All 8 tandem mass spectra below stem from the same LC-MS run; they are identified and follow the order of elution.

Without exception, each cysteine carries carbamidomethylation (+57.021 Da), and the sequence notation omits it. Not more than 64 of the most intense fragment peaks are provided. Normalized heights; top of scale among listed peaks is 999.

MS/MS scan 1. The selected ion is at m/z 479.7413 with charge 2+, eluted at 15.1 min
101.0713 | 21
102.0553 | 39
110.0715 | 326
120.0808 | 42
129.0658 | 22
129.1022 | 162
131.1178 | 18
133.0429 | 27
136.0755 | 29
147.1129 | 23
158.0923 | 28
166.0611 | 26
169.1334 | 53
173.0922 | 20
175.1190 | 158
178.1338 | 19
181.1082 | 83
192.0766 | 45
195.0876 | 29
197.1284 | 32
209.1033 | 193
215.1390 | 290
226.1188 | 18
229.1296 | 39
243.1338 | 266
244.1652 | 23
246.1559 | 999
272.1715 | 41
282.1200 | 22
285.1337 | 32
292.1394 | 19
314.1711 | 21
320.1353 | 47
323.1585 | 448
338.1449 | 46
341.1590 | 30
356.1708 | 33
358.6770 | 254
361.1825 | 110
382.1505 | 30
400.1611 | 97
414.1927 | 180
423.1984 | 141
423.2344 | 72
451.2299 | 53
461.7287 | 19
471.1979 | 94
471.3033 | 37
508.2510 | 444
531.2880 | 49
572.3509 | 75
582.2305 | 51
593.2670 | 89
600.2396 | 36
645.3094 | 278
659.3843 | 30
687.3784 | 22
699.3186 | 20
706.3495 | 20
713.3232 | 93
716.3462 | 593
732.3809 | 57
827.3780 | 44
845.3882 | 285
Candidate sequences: {"IEAHFDAR": "99%"}
Peak labels: 102.0553 (E immonium), 110.0715 (H immonium), 120.0808 (F immonium), 158.0923 (y1-NH3), 175.1190 (y1), 181.1082 (int(AH-CO)), 209.1033 (int(AH)), 215.1390 (a2), 226.1188 (b4²⁺), 229.1296 (y2-NH3), 243.1338 (b2), 246.1559 (y2), 285.1337 (int(HF)), 314.1711 (b3), 320.1353 (int(EAH-H2O)), 323.1585 (y5²⁺), 338.1449 (int(EAH)), 356.1708 (int(AHF)), 358.6770 (y6²⁺), 361.1825 (y3), 400.1611 (int(HFD)), 414.1927 (y7-H2O²⁺), 423.1984 (y7²⁺), 423.2344 (a4), 451.2299 (b4), 471.1979 (int(AHFD)), 508.2510 (y4), 645.3094 (y5), 699.3186 (y6-NH3), 713.3232 (b6), 716.3462 (y6), 827.3780 (y7-H2O), 845.3882 (y7)

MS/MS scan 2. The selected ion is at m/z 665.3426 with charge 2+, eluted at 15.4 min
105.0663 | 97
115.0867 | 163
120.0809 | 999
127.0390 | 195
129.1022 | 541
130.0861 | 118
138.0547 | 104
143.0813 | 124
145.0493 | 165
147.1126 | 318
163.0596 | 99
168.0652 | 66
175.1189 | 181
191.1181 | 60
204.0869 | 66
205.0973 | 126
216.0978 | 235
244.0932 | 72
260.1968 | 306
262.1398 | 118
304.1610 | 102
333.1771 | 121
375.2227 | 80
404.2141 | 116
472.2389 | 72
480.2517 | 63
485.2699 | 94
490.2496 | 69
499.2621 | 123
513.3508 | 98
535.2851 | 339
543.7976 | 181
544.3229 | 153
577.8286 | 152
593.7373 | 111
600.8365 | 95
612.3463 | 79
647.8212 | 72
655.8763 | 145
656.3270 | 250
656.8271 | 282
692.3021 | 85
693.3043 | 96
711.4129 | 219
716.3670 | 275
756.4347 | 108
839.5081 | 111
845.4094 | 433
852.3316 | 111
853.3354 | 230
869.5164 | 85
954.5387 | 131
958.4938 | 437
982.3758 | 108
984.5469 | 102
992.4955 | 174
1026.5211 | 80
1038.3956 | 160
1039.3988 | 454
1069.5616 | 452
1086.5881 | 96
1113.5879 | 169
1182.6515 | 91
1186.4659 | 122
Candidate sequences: {"NEKLEGDAALNR": "99%"}
Peak labels: 175.1189 (y1), 216.0978 (a2), 244.0932 (b2), 485.2699 (b4), 535.2851 (y10-NH3²⁺), 543.7976 (y10²⁺), 544.3229 (y5), 656.8271 (precursor-NH3²⁺), 716.3670 (y7), 845.4094 (y8), 958.4938 (y9), 1069.5616 (y10-NH3), 1086.5881 (y10)
Apparently also in the isolation window: VRQDLVKDDIK/2 at m/z 664.88, with 147.1126 (y1), 260.1968 (y2), 375.2227 (y3), 490.2496 (y4), 499.2621 (b4), 612.3463 (b5), 711.4129 (b6), 839.5081 (b7), 954.5387 (b8), 1182.6515 (b10)

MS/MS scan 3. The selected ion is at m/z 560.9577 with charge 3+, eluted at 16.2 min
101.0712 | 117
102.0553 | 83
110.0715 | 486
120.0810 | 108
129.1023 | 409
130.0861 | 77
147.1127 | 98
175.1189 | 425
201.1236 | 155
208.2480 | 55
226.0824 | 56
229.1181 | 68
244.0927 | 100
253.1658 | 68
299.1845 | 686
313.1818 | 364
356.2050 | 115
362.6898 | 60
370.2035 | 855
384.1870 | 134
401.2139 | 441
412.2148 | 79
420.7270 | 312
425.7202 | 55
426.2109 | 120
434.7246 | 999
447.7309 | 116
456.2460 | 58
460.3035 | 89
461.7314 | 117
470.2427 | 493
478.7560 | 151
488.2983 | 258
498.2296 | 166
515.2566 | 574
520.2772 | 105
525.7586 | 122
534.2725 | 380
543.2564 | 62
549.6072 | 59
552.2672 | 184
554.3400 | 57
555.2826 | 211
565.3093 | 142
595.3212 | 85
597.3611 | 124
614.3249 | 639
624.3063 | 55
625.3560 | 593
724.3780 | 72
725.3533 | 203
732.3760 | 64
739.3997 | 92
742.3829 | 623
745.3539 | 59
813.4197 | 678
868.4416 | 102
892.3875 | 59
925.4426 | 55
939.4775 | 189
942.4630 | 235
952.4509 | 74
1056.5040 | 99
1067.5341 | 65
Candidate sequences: {"LRAFHNEAQVNPER": "99%"}
Peak labels: 101.0712 (Q immonium), 102.0553 (E immonium), 110.0715 (H immonium), 120.0810 (F immonium), 175.1189 (y1), 226.0824 (int(NE-H2O)), 244.0927 (int(NE)), 253.1658 (b2-NH3), 313.1818 (b5²⁺), 362.6898 (y6-H2O²⁺), 370.2035 (b6²⁺), 384.1870 (y3-NH3), 401.2139 (y3), 425.7202 (b7-H2O²⁺), 426.2109 (b7-NH3²⁺), 434.7246 (b7²⁺), 460.3035 (a4), 461.7314 (b8-NH3²⁺), 470.2427 (b8²⁺), 488.2983 (b4), 498.2296 (y4-NH3), 515.2566 (y4), 525.7586 (b9-NH3²⁺), 534.2725 (b9²⁺), 555.2826 (precursor-NH3³⁺), 597.3611 (a5), 614.3249 (y5), 625.3560 (b5), 724.3780 (y6-H2O), 725.3533 (y6-NH3), 739.3997 (b6), 742.3829 (y6), 813.4197 (y7), 868.4416 (b7), 925.4426 (y8-NH3), 939.4775 (b8), 942.4630 (y8), 1056.5040 (y9), 1067.5341 (b9)

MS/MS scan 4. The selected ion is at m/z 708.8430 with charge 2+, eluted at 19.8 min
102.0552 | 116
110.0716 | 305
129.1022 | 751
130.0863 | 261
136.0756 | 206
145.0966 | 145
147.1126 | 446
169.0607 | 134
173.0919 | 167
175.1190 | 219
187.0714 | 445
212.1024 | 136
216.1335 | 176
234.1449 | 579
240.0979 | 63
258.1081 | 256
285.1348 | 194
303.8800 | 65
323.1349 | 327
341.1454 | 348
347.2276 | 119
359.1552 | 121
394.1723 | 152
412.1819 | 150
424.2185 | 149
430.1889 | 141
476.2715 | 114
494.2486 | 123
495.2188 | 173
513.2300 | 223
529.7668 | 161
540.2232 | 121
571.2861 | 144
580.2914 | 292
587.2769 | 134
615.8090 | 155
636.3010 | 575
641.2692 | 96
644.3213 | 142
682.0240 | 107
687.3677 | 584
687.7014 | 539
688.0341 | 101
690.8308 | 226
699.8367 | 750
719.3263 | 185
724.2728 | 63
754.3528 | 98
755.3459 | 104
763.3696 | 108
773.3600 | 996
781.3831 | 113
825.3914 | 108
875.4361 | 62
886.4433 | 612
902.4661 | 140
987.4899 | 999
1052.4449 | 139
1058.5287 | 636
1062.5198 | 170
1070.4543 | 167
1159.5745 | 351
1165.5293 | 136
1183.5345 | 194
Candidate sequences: {"EGATATLHCELSK": "99%"}
Peak labels: 102.0552 (a1), 110.0716 (H immonium), 129.1022 (y1-H2O), 130.0863 (y1-NH3), 145.0966 (int(AT-CO)), 147.1126 (y1), 169.0607 (b2-H2O), 173.0919 (int(AT)), 187.0714 (b2), 216.1335 (y2-H2O), 234.1449 (y2), 240.0979 (b3-H2O), 258.1081 (b3), 341.1454 (b4-H2O), 347.2276 (y3), 359.1552 (b4), 412.1819 (b5-H2O), 430.1889 (b5), 476.2715 (y4), 494.2486 (y8²⁺), 513.2300 (b6-H2O), 529.7668 (y9²⁺), 540.2232 (int(LHCE)), 571.2861 (y10-H2O²⁺), 580.2914 (y10²⁺), 615.8090 (y11²⁺), 636.3010 (y5), 644.3213 (b7), 699.8367 (precursor-H2O²⁺), 755.3459 (y6-H2O), 763.3696 (b8-H2O), 773.3600 (y6), 781.3831 (b8), 886.4433 (y7), 987.4899 (y8), 1052.4449 (b10-H2O), 1058.5287 (y9), 1070.4543 (b10), 1159.5745 (y10), 1165.5293 (b11-H2O), 1183.5345 (b11)

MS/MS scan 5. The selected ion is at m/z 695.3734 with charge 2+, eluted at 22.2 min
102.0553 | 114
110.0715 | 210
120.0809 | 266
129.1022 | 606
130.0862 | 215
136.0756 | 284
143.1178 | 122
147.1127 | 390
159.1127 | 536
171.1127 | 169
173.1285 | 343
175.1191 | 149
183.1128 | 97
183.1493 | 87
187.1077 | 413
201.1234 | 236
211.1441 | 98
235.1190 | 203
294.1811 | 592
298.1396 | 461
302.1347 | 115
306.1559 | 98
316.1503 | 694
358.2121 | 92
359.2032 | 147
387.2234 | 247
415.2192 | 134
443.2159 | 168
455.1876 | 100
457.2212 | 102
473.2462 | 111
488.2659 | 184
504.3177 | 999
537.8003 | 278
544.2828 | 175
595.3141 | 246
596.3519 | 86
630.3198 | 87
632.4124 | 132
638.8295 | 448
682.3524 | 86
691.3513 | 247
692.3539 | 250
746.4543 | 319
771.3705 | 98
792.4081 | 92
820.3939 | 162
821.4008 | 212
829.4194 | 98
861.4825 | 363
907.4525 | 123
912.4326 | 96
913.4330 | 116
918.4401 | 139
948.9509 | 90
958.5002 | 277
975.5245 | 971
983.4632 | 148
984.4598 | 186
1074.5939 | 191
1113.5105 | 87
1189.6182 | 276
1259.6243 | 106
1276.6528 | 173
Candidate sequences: {"LSDVNDNKPIFK": "99%"}
Peak labels: 120.0809 (F immonium), 129.1022 (y1-H2O), 130.0862 (y1-NH3), 147.1127 (y1), 173.1285 (a2), 183.1128 (b2-H2O), 183.1493 (int(PI-CO)), 201.1234 (b2), 211.1441 (int(PI)), 294.1811 (y2), 298.1396 (b3-H2O), 302.1347 (int(SDV)), 316.1503 (b3), 358.2121 (int(PIF)), 387.2234 (a4), 415.2192 (b4), 488.2659 (y8²⁺), 504.3177 (y4), 537.8003 (y9²⁺), 595.3141 (y10²⁺), 630.3198 (y11-NH3²⁺), 632.4124 (y5), 638.8295 (y11²⁺), 746.4543 (y6), 861.4825 (y7), 958.5002 (y8-NH3), 975.5245 (y8), 1074.5939 (y9), 1189.6182 (y10), 1259.6243 (y11-NH3), 1276.6528 (y11)

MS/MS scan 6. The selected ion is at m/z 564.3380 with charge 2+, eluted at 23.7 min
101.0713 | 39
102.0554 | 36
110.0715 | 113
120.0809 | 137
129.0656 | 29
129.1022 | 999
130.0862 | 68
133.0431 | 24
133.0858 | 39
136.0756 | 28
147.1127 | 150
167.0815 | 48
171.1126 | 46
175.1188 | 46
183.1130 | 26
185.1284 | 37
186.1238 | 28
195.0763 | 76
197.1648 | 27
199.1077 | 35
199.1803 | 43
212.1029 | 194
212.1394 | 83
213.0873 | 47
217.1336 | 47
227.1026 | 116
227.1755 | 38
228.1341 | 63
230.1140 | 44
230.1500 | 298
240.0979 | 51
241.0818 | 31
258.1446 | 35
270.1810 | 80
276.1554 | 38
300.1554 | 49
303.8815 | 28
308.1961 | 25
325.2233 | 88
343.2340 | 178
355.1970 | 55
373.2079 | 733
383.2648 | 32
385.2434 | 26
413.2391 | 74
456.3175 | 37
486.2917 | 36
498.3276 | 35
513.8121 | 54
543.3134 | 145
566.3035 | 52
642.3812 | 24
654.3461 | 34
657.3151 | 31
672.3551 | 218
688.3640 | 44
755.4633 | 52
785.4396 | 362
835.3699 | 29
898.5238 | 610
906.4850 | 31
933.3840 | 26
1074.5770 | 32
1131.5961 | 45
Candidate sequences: {"TKLIEGLPEK": "99%"}
Peak labels: 102.0554 (E immonium), 129.1022 (y1-H2O), 130.0862 (y1-NH3), 147.1127 (y1), 171.1126 (int(GL)), 199.1077 (int(PE-CO)), 199.1803 (int(LI-CO)), 212.1394 (b2-H2O), 227.1026 (int(PE)), 227.1755 (int(LI)), 230.1500 (b2), 258.1446 (y2-H2O), 276.1554 (y2), 300.1554 (int(IEG)), 325.2233 (b3-H2O), 343.2340 (b3), 355.1970 (y3-H2O), 373.2079 (y3), 413.2391 (int(LIEG)), 456.3175 (b4), 486.2917 (y4), 513.8121 (y9²⁺), 543.3134 (y5), 642.3812 (b6), 654.3461 (y6-H2O), 672.3551 (y6), 755.4633 (b7), 785.4396 (y7), 898.5238 (y8)

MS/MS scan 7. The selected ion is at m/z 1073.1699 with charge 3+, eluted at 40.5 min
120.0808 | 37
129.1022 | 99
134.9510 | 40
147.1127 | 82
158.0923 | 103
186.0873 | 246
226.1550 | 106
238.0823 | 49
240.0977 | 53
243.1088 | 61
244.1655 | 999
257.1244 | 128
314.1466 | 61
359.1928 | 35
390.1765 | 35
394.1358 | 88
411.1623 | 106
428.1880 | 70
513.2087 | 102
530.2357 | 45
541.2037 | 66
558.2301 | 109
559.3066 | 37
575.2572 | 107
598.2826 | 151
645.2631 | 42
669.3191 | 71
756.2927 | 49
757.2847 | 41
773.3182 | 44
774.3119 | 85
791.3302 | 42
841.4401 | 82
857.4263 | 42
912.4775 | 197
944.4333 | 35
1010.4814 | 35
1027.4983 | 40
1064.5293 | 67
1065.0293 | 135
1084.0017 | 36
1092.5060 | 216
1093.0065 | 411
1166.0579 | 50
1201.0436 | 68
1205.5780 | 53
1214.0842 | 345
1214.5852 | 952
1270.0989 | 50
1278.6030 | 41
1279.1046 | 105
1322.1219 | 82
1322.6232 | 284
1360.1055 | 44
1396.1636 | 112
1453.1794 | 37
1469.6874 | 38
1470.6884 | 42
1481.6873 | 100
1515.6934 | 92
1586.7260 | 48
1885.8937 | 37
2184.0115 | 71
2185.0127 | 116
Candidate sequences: {"NAAGNFSEPSDSSGAITARDEIDAPNASLDPK": "90%"}
Peak labels: 120.0808 (F immonium), 129.1022 (y1-H2O), 147.1127 (y1), 158.0923 (a2), 186.0873 (b2), 226.1550 (y2-H2O), 240.0977 (b3-NH3), 243.1088 (int(AGN)), 244.1655 (y2), 257.1244 (b3), 314.1466 (b4), 359.1928 (y3), 390.1765 (int(AGNF)), 411.1623 (b5-NH3), 428.1880 (b5), 558.2301 (b6-NH3), 559.3066 (y5), 575.2572 (b6), 598.2826 (int(PNASLD)), 645.2631 (b7-NH3), 773.3182 (b8-H2O), 774.3119 (b8-NH3), 791.3302 (b8), 841.4401 (y8), 912.4775 (y9), 1010.4814 (y10-NH3), 1027.4983 (y10), 1064.5293 (y21²⁺), 1065.0293 (y21²⁺ isotope), 1205.5780 (y24-NH3²⁺), 1214.0842 (y24²⁺), 1214.5852 (y24²⁺ isotope), 1270.0989 (y25-NH3²⁺), 1278.6030 (y25²⁺), 1279.1046 (y25²⁺ isotope), 1322.1219 (y26²⁺)

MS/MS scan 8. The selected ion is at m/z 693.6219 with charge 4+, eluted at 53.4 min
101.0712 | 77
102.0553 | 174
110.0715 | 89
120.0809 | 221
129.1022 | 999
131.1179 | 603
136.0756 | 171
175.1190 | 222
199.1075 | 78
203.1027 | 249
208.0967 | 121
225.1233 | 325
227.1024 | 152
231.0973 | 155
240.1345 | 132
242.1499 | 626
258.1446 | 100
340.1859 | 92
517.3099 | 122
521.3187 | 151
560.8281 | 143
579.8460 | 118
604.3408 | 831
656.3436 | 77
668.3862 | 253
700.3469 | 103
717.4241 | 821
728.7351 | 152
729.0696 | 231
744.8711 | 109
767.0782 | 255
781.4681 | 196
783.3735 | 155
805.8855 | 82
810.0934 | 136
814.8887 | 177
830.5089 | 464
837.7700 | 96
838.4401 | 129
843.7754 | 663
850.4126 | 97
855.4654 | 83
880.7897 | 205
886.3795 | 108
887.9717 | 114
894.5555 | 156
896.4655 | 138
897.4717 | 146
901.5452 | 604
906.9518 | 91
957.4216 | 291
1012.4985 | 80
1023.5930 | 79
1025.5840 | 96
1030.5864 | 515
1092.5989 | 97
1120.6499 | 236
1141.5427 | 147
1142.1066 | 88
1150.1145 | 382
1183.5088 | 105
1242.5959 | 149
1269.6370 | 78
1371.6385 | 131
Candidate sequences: {"LQTENGELSRQLDEKEALISQLTR": "90%"}
Peak labels: 101.0712 (Q immonium), 102.0553 (E immonium), 175.1190 (y1), 225.1233 (b2-NH3), 242.1499 (b2), 517.3099 (y4), 579.8460 (y10²⁺), 604.3408 (y5), 717.4241 (y6), 830.5089 (y7), 901.5452 (y8), 1030.5864 (y9), 1142.1066 (y20-NH3²⁺)

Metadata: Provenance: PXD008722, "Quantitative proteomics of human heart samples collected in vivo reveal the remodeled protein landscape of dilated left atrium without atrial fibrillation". The sample was prepared from Homo sapiens. Conditions of this sample: material: right atrium biopsy; clinical group: mitral valve regurgitation; fraction: 7. enzyme=trypsin. The fragmentation method was HCD, and the measurements were made on Q Exactive.